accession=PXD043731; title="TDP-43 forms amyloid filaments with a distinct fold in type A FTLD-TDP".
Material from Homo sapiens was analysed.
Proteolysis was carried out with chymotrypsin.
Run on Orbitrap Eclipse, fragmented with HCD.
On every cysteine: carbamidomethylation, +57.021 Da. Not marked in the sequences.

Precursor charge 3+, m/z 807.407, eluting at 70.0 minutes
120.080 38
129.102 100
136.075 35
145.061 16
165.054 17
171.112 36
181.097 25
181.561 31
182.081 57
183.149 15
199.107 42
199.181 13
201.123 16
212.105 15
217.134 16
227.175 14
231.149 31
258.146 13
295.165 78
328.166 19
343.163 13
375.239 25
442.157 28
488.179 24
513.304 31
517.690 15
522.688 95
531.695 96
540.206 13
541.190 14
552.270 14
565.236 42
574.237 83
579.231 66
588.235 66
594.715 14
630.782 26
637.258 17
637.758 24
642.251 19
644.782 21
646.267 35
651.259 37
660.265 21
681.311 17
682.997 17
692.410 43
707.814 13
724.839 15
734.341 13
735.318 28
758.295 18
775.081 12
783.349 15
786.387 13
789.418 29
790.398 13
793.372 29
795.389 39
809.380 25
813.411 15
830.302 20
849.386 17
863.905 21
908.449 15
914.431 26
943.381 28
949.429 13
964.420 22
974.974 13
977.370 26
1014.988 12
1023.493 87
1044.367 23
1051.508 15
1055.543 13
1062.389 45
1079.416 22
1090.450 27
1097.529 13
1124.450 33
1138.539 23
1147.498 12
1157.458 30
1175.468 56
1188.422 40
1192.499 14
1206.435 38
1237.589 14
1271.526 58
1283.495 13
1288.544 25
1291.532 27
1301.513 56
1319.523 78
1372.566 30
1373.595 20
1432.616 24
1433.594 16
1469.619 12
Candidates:
1) KVFPPDEIEQVSNKDDMKTSL	90%
Modified residues: none
Theoretical neutral mass: 2419.1941 Da
Intensity explained: 12%
Backbone bonds with an ion: 8 of 20
From protein: Mitochondrial carrier homolog 1 (MTCH1, Q9NZJ7)
Protein positions: 171-191
Specificity: one end was not made by the enzyme
Order taken from the database: K1-F3, P5-E7, I8-E9, N13-K14, D15-L21
Interpreted peaks: y(18)++ 1023.493; b(7)-H2O 795.389; immonium F 120.080; y(7) 809.380; b(3) 375.239; y(10) 1138.539; y(2)-H2O 201.123; b(7) 813.411; y(9) 1051.508; y(11) 1237.589; y(17)++ 974.974; b(9) 1055.543; y(18)-NH3++ 1014.988